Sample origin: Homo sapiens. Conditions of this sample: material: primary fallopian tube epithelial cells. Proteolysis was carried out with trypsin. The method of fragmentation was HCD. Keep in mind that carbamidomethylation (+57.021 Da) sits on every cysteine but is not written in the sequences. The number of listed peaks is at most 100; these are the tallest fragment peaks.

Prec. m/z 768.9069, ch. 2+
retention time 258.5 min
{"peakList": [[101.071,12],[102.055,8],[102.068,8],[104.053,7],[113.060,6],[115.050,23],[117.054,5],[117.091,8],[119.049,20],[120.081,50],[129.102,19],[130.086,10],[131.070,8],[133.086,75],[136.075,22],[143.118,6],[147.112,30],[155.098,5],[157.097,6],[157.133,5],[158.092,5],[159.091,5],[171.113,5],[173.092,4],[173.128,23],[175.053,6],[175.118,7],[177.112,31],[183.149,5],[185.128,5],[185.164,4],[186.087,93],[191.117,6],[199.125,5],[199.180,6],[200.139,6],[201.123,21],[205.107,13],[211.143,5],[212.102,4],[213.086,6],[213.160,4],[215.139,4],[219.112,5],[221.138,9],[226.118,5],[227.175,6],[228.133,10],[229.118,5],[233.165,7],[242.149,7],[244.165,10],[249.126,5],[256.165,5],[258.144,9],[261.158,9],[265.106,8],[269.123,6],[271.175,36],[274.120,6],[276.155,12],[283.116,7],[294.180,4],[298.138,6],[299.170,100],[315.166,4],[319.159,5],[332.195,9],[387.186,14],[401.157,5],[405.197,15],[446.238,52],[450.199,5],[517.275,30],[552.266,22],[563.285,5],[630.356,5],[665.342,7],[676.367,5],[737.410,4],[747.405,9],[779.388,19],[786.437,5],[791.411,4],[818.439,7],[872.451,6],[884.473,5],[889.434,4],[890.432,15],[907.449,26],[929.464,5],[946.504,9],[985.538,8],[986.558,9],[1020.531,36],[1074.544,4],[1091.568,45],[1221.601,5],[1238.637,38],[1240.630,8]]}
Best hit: [+43.0058]-AALFALQNLFEEK 99%
Calculated mass: 1535.7984 Da
Precursor mass error: +0.6 ppm
Matched intensity: 61%
Cleavages seen: 12 of 12
From protein: Methionine synthase (MTR, Q99707)
Residues: 204-216
Taxon: Homo sapiens
Stretches of unproven order: none
Fragment annotation: {"101.071": "Q immonium", "102.055": "E immonium", "115.050": "b1", "120.081": "F immonium", "129.102": "y1-H2O", "130.086": "y1-NH3", "147.112": "y1", "157.133": "internal AL-CO", "158.092": "a2", "185.128": "internal AL", "186.087": "b2", "191.117": "internal FA-CO", "200.139": "internal NL-CO", "219.112": "internal FA", "228.133": "internal NL", "233.165": "internal LF-CO", "242.149": "internal LQ", "258.144": "y2-H2O", "261.158": "internal LF", "271.175": "a3", "276.155": "y2", "299.170": "b3", "332.195": "internal ALF", "387.186": "y3-H2O", "405.197": "y3", "446.238": "b4", "517.275": "b5", "552.266": "y4", "630.356": "b6", "665.342": "y5", "676.367": "y11++", "779.388": "y6", "872.451": "b8", "889.434": "y7-H2O", "907.449": "y7", "985.538": "b9", "1020.531": "y8", "1074.544": "y9-NH3", "1091.568": "y9", "1221.601": "y10-NH3", "1238.637": "y10"}